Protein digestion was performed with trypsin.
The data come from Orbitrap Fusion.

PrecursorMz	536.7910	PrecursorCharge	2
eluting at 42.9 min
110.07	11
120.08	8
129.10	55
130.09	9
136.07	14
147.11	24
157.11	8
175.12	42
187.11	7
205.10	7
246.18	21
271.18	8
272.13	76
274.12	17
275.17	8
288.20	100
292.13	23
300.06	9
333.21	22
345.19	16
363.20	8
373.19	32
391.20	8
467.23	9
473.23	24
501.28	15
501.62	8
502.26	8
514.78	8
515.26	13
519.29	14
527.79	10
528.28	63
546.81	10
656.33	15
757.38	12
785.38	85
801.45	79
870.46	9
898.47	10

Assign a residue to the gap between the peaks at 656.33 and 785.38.
The peaks are 129.05 apart, matching glutamate (E) with residue mass 129.04.

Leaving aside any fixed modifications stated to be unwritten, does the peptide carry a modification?
No modifications to list.

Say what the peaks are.
| m/z | ion |
|---|---|
| 157.11 | y1-H2O+ |
| 175.12 | y1+ |
| 187.11 | int. SV |
| 271.18 | y2-NH3+ |
| 272.13 | b2+ |
| 288.20 | y2+ |
| 527.79 | parent-H2O++ |
| 528.28 | parent-NH3++ |
| 656.33 | b6+ |
| 757.38 | a7+ |
| 785.38 | b7+ |
| 801.45 | y7+ |
| 870.46 | a8+ |
| 898.47 | b8+ |

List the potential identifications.
RDPSVTEIR (confidence 99%)

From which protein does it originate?
Phosphoribosylformylglycinamidine synthase (ABID13_000083, A0AA41K4U2, Enterocloster citroniae), residues 208 to 216; it is shared, with other genes numbering 1.